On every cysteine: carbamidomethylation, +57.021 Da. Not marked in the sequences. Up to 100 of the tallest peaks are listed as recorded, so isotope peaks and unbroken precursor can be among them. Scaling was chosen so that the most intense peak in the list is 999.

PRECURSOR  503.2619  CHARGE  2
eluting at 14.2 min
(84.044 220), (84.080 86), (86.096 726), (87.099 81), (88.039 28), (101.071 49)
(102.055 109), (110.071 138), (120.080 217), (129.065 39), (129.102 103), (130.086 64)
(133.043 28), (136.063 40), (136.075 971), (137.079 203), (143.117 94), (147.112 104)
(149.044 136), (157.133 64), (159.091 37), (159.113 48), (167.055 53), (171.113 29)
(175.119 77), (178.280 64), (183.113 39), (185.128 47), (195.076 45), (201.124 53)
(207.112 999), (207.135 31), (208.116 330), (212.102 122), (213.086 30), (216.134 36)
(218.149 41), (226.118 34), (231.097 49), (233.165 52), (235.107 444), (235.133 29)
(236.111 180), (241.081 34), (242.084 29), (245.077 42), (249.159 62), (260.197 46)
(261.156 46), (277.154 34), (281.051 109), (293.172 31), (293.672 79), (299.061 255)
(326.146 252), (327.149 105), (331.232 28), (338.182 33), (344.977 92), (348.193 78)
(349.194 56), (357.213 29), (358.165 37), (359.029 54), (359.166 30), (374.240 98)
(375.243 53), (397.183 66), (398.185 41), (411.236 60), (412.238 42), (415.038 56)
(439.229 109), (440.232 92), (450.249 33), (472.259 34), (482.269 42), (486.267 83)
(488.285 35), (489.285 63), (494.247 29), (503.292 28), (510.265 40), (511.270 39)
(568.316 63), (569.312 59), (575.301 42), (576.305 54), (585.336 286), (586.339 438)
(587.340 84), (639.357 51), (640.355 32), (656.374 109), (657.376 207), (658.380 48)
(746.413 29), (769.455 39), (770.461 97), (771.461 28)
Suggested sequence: unidentified

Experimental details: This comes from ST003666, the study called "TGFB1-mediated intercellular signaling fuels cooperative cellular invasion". Sampled organism(s): Homo sapiens. Conditioned media from leader and follower cultures; label-free LC-MS/MS proteomics on Orbitrap Fusion Lumos, searched against human UniProtKB/Swiss-Prot. Experimental condition: material: conditioned medium; strain: follower subpopulation. The digestion used trypsin. Instrument: Thermo Orbitrap Fusion Lumos Tribrid (fragmentation by HCD).